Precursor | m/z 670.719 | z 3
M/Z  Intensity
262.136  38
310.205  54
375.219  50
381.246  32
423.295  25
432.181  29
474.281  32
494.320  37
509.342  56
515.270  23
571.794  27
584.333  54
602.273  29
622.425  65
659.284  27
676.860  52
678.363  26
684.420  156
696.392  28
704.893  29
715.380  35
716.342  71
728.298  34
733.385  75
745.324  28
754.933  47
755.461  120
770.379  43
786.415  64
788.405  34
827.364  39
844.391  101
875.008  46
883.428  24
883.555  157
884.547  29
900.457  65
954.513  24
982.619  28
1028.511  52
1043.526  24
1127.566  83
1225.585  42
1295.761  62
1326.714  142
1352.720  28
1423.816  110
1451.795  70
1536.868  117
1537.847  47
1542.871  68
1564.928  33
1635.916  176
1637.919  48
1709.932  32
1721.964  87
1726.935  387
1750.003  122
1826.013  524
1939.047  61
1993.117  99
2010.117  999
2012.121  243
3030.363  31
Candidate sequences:
- ALVGKDMANQVKAPLVLKD | 0.99
PTMs: none | Bond coverage: 13 of 18 | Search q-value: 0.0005 | Precursor neutral mass: 2009.135 Da | Order taken from the database: A1-L2, G4-D6, P14-L15, K18-D19
Assignments: 262.136 y2+ | 375.219 y3+ | 381.246 int APLV | 423.295 int PLVL | 474.281 y4+ | 584.333 b6+ | 684.420 y6+ | 704.893 y13-H2O++ | 715.380 b7+ | 755.461 y7+ | 786.415 b8+ | 875.008 b17++ | 883.428 b9-NH3+ | 883.555 y8+ | 900.457 b9+ | 982.619 y9+ | 1028.511 b10+ | 1127.566 b11+ | 1295.761 y12+ | 1326.714 b13+ | 1536.868 b15+ | 1635.916 b16+ | 1709.932 y16-NH3+ | 1726.935 y16+ | 1826.013 y17+ | 2010.117 prec+

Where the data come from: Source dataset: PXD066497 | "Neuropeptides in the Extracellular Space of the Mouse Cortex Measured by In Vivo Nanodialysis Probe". The sample material stems from Mus musculus. Note that the peptides were measured with no protease digestion. Recorded on timsTOF Pro.